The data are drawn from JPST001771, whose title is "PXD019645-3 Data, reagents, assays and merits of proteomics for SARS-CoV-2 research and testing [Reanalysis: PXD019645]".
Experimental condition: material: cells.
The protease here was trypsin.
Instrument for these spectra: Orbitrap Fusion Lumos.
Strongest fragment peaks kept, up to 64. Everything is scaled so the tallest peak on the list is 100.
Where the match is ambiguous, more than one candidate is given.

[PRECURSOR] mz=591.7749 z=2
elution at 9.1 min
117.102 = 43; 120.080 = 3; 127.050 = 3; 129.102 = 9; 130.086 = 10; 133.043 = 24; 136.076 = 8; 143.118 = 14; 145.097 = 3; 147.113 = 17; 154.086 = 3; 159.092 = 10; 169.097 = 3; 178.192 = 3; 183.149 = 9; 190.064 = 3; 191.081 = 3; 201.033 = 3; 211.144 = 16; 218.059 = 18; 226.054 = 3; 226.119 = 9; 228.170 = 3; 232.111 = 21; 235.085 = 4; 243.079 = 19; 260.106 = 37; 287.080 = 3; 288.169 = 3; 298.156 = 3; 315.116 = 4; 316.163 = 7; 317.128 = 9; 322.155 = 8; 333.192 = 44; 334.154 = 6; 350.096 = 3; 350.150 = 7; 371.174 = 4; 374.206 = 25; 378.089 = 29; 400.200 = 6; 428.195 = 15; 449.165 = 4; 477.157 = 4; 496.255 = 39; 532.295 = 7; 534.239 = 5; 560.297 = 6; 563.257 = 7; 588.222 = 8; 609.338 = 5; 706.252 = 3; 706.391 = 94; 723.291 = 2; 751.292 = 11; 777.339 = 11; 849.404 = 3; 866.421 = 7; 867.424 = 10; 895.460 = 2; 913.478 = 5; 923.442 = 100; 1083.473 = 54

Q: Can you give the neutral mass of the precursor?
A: By the relation M = (m/z − 1.00728) × 2, M is 1181.535 Da.

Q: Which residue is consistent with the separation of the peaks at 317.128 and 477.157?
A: The gap amounts to 160.029; the matching residue is cysteine (C) with carbamidomethylation at residue mass 160.031.

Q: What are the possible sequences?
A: VC[+57.0215]GC[+57.0215]PLYWK [0.99]

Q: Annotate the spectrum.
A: 129.102 y1-H2O; 130.086 y1-NH3; 133.043 immonium C(cam); 136.076 immonium Y; 147.113 y1; 159.092 immonium W; 183.149 int. PL-CO; 190.064 int. C[+57.0215]G-CO; 211.144 int. PL; 218.059 int. C[+57.0215]G; 232.111 a2; 260.106 b2; 316.163 y2-NH3; 317.128 b3; 322.155 int. YW-CO; 333.192 y2; 350.150 int. YW; 371.174 int. C[+57.0215]PL; 374.206 int. PLY; 378.089 int. C[+57.0215]GC[+57.0215]; 428.195 int. GC[+57.0215]PL; 449.165 a4; 477.157 b4; 496.255 y3; 534.239 int. C[+57.0215]PLY; 609.338 y4; 706.391 y5; 866.421 y6; 923.442 y7; 1083.473 y8

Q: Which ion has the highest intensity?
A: The peak at m/z 923.442 belongs to y7, i.e. the last 7 residues (GCPLYWK), charge 1+.

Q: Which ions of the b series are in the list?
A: b2, b3 and b4.

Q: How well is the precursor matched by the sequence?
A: The calculated value is m/z 591.7754, and the resulting error is -0.8 ppm.